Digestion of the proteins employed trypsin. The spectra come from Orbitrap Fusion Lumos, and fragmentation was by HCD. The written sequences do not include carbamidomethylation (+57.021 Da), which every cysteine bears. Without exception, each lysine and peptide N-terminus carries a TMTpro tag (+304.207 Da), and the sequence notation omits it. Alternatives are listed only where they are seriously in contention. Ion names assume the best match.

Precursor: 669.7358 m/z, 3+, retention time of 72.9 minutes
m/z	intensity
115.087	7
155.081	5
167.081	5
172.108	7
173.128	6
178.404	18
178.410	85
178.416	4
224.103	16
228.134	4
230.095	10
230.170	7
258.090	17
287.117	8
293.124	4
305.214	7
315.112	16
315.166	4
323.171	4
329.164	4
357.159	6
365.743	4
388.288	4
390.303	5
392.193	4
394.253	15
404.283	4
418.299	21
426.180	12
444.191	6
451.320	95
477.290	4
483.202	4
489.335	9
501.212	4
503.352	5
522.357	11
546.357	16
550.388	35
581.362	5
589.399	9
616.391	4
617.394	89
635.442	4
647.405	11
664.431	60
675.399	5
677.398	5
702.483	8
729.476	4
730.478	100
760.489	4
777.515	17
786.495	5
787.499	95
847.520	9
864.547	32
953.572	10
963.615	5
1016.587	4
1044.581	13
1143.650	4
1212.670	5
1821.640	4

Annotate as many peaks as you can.
451.32 = y1 +K; 550.39 = y2 +V; 664.43 = y3 +N; 777.52 = y4 +L; 864.55 = y5 +S; 963.62 = y6 +V; 418.30 = b1 +I; 489.34 = b2 +A; 546.36 = b3 +G; 617.39 = b4 +A; 730.48 = b5 +I; 787.50 = b6 +G; 1044.58 = b8 +PC; 1143.65 = b9 +V; 647.41 = y3-17; 760.49 = y4-17; 847.52 = y5-17; 1212.67 = b10-18; 390.30 = a1; 589.40 = a4; 702.48 = a5; 1016.59 = a8; 155.08 = internal GP; 228.13 = internal LN; 230.10 = internal PC-28; 258.09 = internal PC; 315.11 = internal GPC; 315.17 = internal SLN; 357.16 = internal PCV; 444.19 = internal PCVS; 305.21 = intact tag

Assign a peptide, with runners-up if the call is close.
IAGAIGPCVSLNVK (firm, 99%)

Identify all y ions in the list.
y1, y2, y3, y4, y5 and y6.